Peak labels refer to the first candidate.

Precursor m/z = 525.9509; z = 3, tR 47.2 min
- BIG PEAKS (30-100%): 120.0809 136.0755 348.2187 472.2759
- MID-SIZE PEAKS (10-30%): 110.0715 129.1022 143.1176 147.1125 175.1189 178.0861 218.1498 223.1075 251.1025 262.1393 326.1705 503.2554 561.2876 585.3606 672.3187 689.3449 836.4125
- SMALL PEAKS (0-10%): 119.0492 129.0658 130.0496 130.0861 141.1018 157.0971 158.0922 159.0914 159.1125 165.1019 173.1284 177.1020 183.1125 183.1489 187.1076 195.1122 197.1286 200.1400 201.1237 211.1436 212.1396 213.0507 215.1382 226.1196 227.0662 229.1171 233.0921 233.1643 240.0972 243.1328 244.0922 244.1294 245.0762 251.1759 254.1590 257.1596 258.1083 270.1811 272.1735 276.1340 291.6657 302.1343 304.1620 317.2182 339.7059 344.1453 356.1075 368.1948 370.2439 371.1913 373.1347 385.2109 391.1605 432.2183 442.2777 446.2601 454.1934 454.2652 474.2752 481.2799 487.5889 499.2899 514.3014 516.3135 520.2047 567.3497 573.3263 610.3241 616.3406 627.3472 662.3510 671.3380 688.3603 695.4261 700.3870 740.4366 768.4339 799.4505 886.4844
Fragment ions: 120.0809 = b2-H2O++, 129.0658 = b1, 129.1022 = y1-H2O, 130.0861 = y1-NH3, 147.1125 = y1, 159.1125 = y3++, 200.1400 = y2-H2O, 201.1237 = y2-NH3, 218.1498 = y2, 257.1596 = b2, 317.2182 = y3, 344.1453 = internal DEV, 370.2439 = b3, 371.1913 = internal LEQ, 373.1347 = internal QDE, 391.1605 = internal FQD, 446.2601 = y4, 481.2799 = b4-H2O, 499.2899 = b4, 520.2047 = internal FQDE, 561.2876 = y5, 610.3241 = b5-NH3, 627.3472 = b5, 671.3380 = y6-H2O, 672.3187 = y6-NH3, 689.3449 = y6, 740.4366 = b6, 836.4125 = y7
Top hit: (cam)-AKLEQLFQDEVAK [moderate]

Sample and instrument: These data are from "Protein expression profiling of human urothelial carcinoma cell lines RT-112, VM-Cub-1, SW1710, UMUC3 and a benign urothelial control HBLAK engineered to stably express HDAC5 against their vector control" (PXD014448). Organism: Homo sapiens. The sample: strain: HBLAK; material: cultured cells; genotype: empty vector control; health: benign urothelial; medium: CnT-Prime epithelial culture medium. The peptides come from proteins digested with trypsin. Instrument: Q Exactive; fragmentation: HCD.